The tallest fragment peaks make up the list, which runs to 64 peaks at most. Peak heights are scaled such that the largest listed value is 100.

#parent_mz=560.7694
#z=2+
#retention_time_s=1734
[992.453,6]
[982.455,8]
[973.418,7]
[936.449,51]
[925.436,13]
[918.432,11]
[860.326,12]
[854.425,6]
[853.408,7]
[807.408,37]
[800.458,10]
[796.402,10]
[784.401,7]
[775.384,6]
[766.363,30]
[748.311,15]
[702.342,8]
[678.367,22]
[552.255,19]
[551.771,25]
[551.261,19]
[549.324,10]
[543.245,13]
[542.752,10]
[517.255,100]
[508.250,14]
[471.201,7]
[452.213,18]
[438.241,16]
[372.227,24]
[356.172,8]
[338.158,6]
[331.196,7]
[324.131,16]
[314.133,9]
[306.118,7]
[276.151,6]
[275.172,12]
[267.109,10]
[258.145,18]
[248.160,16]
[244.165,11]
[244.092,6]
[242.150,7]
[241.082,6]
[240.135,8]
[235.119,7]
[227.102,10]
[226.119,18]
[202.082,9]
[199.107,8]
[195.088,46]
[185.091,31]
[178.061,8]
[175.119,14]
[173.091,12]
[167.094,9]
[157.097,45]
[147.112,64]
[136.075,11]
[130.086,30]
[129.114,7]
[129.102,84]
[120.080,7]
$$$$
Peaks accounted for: 129.102 is y1-H2O | 130.086 is y1-NH3 | 147.112 is y1 | 157.097 is a2 | 185.091 is b2 | 199.107 is int(PE-CO) | 227.102 is int(PE) | 248.160 is y2 | 314.133 is b3 | 508.250 is y9-H2O²⁺ | 517.255 is y9²⁺ | 549.324 is y5 | 551.771 is precursor-H2O²⁺ | 552.255 is precursor-NH3²⁺ | 678.367 is y6 | 807.408 is y7 | 918.432 is y8-H2O | 936.449 is y8
Candidate sequences:
1) SPEEESTLTK [0.99]
Monoisotopic mass: 1119.5295 Da
Backbone bonds with an ion: 7 of 9
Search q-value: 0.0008
Observed mass: 1119.524 Da
Stretches of unproven order: S6-L8

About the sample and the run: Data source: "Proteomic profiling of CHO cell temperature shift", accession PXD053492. The biological material was derived from Cricetulus griseus. Conditions of this sample: strain: CHO-K1 (monoclonal antibody producing); material: cells; medium: SFM-II; treatment: temperature shift to 31 °C. For digestion, trypsin was used. These are HCD spectra acquired on Orbitrap Eclipse.